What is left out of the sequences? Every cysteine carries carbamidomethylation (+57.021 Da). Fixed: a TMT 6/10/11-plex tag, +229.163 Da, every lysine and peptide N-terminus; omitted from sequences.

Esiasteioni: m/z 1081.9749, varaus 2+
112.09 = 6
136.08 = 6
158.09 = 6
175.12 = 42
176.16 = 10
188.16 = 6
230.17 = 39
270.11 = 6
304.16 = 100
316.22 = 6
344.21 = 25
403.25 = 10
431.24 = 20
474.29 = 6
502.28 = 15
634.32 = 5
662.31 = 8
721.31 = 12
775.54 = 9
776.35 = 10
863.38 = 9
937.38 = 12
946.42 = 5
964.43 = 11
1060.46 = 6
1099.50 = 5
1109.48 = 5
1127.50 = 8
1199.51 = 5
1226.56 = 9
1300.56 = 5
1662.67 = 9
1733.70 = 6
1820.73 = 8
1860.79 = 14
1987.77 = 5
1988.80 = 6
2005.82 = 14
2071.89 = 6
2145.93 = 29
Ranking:
  NSACNSTYVSESTNDER - 99%
Chemical formula: C82[13C]4H136N25[15N]O37S
Monoisotopic mass: 2161.9385 Da
Error: -1.5 ppm
Bonds covered: 12 of 16
Organism: Nematostella vectensis
Residues the ladder does not order: S10-E11, S12-D15
Fragment assignments:
112.09,imm. R-NH3
136.08,imm. Y
158.09,y1-NH3
175.12,y1
230.17,tag ion
304.16,y2
316.22,a1
344.21,b1
403.25,a2
431.24,b2
474.29,a3
502.28,b3
634.32,a4
662.31,b4
721.31,y6
776.35,b5
863.38,b6
937.38,y8
946.42,b7-H2O
964.43,b7
1099.50,a8
1109.48,b8-H2O
1127.50,b8
1199.51,y10
1226.56,b9
1300.56,y11

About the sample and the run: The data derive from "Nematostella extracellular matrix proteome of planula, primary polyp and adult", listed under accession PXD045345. The origin of the sample is Nematostella vectensis. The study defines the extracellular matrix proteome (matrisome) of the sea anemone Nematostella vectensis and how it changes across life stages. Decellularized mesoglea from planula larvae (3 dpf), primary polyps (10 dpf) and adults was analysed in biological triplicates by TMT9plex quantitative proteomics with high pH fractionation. Sample conditions: material: decellularized mesoglea (extracellular matrix). Enzymatic digestion was performed using trypsin. The spectra were recorded on Q Exactive.